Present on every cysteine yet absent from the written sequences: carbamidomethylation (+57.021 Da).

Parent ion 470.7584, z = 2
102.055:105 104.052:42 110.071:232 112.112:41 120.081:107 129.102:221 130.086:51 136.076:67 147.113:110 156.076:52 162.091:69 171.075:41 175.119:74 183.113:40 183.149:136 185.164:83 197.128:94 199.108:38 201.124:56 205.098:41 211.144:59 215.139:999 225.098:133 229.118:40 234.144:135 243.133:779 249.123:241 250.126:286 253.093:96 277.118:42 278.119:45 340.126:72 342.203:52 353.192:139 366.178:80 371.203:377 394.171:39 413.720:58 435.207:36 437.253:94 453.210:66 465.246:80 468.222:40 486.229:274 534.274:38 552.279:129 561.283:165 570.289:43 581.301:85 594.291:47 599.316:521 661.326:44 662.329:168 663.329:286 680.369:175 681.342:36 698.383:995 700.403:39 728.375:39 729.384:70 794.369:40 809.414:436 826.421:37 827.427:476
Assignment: LEVLDHSK
Probability: 0.99
PTMs: none; Molecular formula: C41H69N11O14; Theoretical neutral mass: 939.5025 Da; Precursor mass error: -0.3 ppm; Matched intensity: 69%; Cleavages seen: 7 of 7; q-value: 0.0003; Precursor neutral mass: 939.502 Da
Explained peaks: 215.14 (a2+), 698.38 (y6+), 243.13 (b2+), 599.32 (y5+), 827.43 (y7+), 809.41 (y7-H2O+), 371.20 (y3+), 486.23 (y4+), 110.07 (Imm-H), 129.10 (y1-H2O+), 680.37 (y6-H2O+), 353.19 (y3-H2O+), 234.14 (y2+), 225.10 (int HS), 147.11 (y1+), 102.06 (Imm-E), 253.09 (int DH), 581.30 (y5-H2O+), 465.25 (int VLDH), 366.18 (int LDH), 340.13 (int DHS), 453.21 (int LDHS), 201.12 (int EV-CO), 342.20 (b3+), 130.09 (y1-NH3+), 229.12 (int EV), 468.22 (y4-H2O+)

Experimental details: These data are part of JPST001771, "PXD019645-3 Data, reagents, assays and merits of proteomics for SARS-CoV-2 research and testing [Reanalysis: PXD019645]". Sample conditions: material: cells. The sample was digested using trypsin. Recorded on Orbitrap Fusion Lumos.